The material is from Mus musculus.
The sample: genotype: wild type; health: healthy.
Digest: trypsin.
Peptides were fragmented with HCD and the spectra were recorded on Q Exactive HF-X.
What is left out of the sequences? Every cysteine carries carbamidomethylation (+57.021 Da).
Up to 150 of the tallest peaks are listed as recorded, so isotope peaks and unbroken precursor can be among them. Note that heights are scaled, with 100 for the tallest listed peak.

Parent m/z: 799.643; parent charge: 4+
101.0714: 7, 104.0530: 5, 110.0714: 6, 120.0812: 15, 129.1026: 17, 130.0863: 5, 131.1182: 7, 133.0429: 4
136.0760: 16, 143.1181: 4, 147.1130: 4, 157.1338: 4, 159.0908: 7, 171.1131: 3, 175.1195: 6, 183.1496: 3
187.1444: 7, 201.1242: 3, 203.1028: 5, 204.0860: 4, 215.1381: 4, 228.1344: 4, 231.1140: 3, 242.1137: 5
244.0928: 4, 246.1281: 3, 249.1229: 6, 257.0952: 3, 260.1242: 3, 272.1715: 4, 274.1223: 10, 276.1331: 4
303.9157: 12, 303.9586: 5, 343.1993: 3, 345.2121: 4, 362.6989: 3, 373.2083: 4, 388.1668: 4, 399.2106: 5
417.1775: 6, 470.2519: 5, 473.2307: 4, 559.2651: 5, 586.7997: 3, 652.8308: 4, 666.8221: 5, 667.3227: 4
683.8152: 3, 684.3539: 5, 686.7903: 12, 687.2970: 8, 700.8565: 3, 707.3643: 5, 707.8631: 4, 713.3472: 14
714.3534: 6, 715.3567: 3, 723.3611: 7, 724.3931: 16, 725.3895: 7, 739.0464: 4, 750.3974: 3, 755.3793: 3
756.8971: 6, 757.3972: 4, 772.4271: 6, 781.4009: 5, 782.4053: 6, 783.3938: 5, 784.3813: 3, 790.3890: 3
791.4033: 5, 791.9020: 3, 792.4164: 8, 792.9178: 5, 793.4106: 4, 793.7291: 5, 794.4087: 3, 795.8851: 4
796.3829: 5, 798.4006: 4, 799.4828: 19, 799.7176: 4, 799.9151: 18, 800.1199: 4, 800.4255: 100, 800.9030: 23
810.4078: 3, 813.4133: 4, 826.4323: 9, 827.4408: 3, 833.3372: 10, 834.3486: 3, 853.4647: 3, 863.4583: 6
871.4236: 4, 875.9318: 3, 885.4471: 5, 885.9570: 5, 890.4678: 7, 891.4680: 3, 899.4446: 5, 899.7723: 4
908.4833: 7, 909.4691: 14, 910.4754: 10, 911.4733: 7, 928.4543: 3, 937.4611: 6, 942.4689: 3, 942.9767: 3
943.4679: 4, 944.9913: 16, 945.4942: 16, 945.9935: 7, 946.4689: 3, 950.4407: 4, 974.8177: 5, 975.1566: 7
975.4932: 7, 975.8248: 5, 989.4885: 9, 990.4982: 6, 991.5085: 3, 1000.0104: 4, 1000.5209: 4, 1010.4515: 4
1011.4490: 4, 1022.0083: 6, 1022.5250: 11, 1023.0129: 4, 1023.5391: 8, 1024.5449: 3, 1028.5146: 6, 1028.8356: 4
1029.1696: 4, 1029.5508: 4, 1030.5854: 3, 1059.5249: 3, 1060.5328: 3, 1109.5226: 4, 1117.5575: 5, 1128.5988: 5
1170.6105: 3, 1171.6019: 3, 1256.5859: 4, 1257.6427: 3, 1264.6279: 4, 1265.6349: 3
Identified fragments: 175.1195 y1 +R, 399.2106 y3 +SH, 470.2519 y4 +A, 713.3472 y6 +GW, 826.4323 y7 +L, 989.4885 y8 +Y, 1117.5575 y9 +Q, 1264.6279 y10 +F, 810.4078 y13++ +VQQ, 875.9318 y14++ +M, 974.8177 y24+++, 274.1223 b2 +IC, 388.1668 b3 +N, 666.8221 b11++, 723.3611 b12++ +L, 246.1281 a2, 101.0714 imm Q, 104.0530 imm M, 110.0714 imm H, 120.0812 imm F, 133.0429 imm C(cam), 136.0760 imm Y, 159.0908 imm W, 667.3227 b11++ isotope, 714.3534 y6 isotope, 715.3567 y6 2nd isotope, 827.4408 y7 isotope, 975.1566 y24+++ isotope, 975.4932 y24+++ 2nd isotope, 975.8248 y24+++ 3rd isotope, 990.4982 y8 isotope, 991.5085 y8 2nd isotope, 1265.6349 y10 isotope
Candidate: ICNLTRPQEGYLMVQQFQYLGWASHR
Confidence in the match: almost certain
Mods: only the fixed ones
Chemical formula: C143H215N41O39S2
Intensity explained: 22%
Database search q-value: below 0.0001
Source protein: Receptor-type tyrosine-protein phosphatase kappa (Ptprk, P35822)
Taxon: Mus musculus
Observed mass: 3194.543 Da
Residues whose order the peaks leave open: I1-C2, L4-Y11, V14-Q16, G21-W22, S24-H25